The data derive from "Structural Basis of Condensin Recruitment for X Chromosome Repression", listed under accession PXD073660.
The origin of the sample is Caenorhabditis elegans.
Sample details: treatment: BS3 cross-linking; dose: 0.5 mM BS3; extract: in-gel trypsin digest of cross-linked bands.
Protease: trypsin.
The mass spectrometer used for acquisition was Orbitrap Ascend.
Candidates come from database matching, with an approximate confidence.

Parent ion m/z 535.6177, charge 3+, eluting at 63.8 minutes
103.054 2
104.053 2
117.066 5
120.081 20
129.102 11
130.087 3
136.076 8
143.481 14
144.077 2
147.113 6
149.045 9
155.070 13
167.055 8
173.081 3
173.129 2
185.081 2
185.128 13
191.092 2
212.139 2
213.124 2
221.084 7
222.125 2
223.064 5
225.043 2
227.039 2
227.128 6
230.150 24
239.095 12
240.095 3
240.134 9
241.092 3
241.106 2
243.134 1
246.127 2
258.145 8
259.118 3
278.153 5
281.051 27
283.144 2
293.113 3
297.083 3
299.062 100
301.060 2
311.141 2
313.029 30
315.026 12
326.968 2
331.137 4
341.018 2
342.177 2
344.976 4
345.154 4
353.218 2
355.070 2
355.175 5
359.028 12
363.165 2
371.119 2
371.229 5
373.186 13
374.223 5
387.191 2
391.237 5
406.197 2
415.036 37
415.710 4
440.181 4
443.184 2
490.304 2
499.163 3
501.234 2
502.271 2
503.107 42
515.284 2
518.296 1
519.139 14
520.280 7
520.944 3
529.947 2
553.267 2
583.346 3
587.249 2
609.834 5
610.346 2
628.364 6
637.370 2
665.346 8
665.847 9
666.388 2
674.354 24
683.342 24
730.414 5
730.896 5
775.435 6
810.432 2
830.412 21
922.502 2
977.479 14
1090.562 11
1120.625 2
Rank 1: (cam)-SIEKLFFYEIMK
Confidence: 85%
Theoretical neutral mass: 1603.8320 Da | Error: -0.5 ppm | Matched intensity: 37% | Bond coverage: 11 of 11 | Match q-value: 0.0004 | Species: Caenorhabditis elegans | Measured neutral mass: 1603.831 Da
Fragment annotation:
m/z 104.053: imm. M
m/z 117.066: a1
m/z 120.081: imm. F
m/z 129.102: y1-H2O
m/z 130.087: y1-NH3
m/z 136.076: imm. Y
m/z 147.113: y1
m/z 230.150: a2
m/z 240.134: b2-H2O
m/z 258.145: b2
m/z 278.153: y2
m/z 342.177: y5(2+)
m/z 353.218: int. IEK-H2O
m/z 371.229: int. IEK
m/z 387.191: b3
m/z 391.237: y3
m/z 406.197: int. YEI
m/z 415.710: y6(2+)
m/z 440.181: int. FYE
m/z 502.271: y4-H2O
m/z 515.284: b4
m/z 518.296: int. EKLF
m/z 520.280: y4
m/z 529.947: parent-NH3(3+)
m/z 553.267: int. FYEI
m/z 587.249: int. FFYE
m/z 609.834: y9(2+)
m/z 628.364: b5
m/z 665.346: y10-H2O(2+)
m/z 665.847: y10-NH3(2+)
m/z 674.354: y10(2+)
m/z 683.342: y5
m/z 730.896: y11(2+)
m/z 775.435: b6
m/z 830.412: y6
m/z 922.502: b7
m/z 977.479: y7
m/z 1090.562: y8